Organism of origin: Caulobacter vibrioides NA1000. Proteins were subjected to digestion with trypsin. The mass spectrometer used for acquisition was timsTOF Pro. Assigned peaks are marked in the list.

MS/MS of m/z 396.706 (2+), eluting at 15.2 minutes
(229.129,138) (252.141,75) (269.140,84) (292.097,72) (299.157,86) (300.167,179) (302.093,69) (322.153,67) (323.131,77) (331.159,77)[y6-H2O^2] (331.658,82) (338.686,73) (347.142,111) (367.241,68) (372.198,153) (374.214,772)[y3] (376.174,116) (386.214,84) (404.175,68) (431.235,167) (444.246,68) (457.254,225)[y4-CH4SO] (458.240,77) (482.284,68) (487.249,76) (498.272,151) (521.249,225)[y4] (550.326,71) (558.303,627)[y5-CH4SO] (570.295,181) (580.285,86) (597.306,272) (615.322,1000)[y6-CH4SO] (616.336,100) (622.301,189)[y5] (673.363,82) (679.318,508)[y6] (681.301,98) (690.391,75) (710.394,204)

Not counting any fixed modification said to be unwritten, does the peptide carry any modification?
Yes, report oxidation on M4.

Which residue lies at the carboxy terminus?
Residue: arginine (R).

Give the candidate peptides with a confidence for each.
LGTM(ox)AQR
ID confidence: 99%

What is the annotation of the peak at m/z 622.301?
It is y5 at m/z 622.301: the last 5 residues (TMAQR), charge 1+.